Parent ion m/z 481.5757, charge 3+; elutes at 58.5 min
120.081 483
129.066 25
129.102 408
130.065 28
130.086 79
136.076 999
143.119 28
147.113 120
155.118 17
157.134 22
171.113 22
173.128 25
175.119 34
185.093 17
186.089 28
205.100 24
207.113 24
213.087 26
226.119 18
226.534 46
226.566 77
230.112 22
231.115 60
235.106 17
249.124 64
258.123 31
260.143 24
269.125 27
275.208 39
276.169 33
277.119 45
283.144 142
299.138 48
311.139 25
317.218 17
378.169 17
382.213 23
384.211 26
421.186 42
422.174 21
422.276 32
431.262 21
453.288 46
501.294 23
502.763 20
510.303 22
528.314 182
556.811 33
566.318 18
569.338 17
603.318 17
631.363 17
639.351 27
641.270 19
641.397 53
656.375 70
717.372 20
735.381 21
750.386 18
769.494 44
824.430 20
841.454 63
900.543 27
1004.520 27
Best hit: QFYYGQSFFKK (confidence 0.99)
PTMs: none
Molecular formula: C72H95N15O17
Calculated mass: 1441.7030 Da
Protein match: Alpha-mannosidase (Ferpe_1013, H9UC79)
Location: 345-355
Species: Fervidobacterium pennivorans
Residues whose order the peaks leave open: Q1-Y3, G5-Q6, S7-F8
Peak assignments: y1 at 147.113, y2 at 275.208, y3 at 422.276, y5 at 656.375, y7 at 841.454, y8 at 1004.520, y8(2+) at 502.763, y1-H2O at 129.102, y1-NH3 at 130.086, y5-NH3 at 639.351, y6-NH3(2+) at 384.211, y7-NH3 at 824.430, b2-H2O at 258.123, b3-H2O at 421.186, b3-NH3 at 422.174, b5-H2O at 641.270, internal SF-CO at 207.113, internal SF at 235.106, internal FK at 276.169, Imm-F at 120.081, Imm-Y at 136.076
Apparently also in the isolation window: YFETMKIPNGIK (3+, m/z 480.92): b2 at 311.139, y3 at 317.218, y4 at 431.262, y5 at 528.314, y6 at 641.397, y7 at 769.494

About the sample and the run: Taxonomy: Fervidobacterium pennivorans DSM 9078. The sample: strain: DSM 9078; genome: CP003260. enzyme=trypsin. Instrument | Orbitrap Exploris 480.